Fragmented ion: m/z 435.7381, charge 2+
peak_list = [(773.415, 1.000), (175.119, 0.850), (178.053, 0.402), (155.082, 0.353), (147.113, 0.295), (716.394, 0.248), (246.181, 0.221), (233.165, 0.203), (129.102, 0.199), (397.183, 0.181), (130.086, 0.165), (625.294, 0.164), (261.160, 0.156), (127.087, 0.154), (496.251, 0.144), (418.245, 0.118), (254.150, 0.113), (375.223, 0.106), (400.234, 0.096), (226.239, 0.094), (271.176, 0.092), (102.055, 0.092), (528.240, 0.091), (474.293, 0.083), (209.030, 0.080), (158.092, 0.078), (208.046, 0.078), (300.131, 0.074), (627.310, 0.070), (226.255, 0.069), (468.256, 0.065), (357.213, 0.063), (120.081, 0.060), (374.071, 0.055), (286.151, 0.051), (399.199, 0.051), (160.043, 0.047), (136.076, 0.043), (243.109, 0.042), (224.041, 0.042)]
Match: PGGGQVEVK [99%]
Theoretical neutral mass: 869.4607 Da; Intensity explained: 55%; Backbone bonds with an ion: 6 of 8; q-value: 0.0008; Protein's organism: Homo sapiens
Fragment assignments: 102.055 is Imm-E, 127.087 is a2, 129.102 is y1-H2O, 130.086 is y1-NH3, 147.113 is y1, 155.082 is b2, 243.109 is internal GGQ, 246.181 is y2, 300.131 is internal GGGQ, 357.213 is y3-H2O, 375.223 is y3, 397.183 is b5, 468.256 is a6, 474.293 is y4, 496.251 is b6, 625.294 is b7, 716.394 is y7, 773.415 is y8

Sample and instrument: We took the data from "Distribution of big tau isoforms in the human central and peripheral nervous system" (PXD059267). Derived from Homo sapiens. Sample details: material: spinal cord. Cleavage enzyme: trypsin. MS/MS on Orbitrap Exploris 480, fragmentation by HCD.